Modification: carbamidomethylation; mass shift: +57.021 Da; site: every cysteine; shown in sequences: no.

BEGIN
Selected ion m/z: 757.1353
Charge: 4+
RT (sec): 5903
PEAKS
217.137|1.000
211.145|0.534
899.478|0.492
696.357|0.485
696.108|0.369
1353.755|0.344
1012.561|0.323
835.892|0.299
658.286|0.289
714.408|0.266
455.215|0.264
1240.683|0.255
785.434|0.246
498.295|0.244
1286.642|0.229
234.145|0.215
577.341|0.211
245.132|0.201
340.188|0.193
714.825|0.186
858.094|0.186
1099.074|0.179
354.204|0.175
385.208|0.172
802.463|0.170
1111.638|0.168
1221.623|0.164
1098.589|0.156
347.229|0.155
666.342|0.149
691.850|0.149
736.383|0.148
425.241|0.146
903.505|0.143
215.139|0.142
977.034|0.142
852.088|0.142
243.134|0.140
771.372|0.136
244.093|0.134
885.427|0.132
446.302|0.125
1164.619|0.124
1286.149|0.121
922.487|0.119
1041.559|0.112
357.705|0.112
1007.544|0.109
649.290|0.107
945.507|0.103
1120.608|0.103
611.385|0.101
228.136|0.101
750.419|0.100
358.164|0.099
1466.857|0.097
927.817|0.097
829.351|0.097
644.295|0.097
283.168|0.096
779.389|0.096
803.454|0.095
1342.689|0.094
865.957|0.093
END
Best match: IMPLEDMNEFTTHILEVINAHMVLSK
Estimated probability: 99%
Calculated monoisotopic mass: 3024.5123 Da; Mass error: -0.1 ppm; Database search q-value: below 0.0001; Order not shown by the fragments: I1-M2, D6-M7, S25-K26
Peak labels:
internal PL	211.145
y4-NH3²⁺	215.139
a2	217.137
internal IN	228.136
y2	234.145
internal LE	243.134
internal NE	244.093
b2	245.132
internal PLE	340.188
y3	347.229
y6²⁺	357.705
internal LED	358.164
y4	446.302
internal PLED	455.215
y5	577.341
y24⁴⁺	696.108
y24⁴⁺+i	696.357
y6	714.408
y7	785.434
y14²⁺	802.463
y8	899.478
y16²⁺	903.505
y24³⁺	927.817
y17²⁺	977.034
y9	1012.561
y18²⁺	1041.559
y19²⁺	1098.589
y10	1111.638
y21²⁺	1221.623
y11	1240.683
y22²⁺	1286.149
y22²⁺+i	1286.642
y23²⁺	1342.689
y12	1353.755
y13	1466.857

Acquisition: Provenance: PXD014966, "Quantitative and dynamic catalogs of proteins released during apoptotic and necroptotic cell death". Sampled organism(s): Homo sapiens. Protease used: trypsin. Peptides were fragmented with HCD.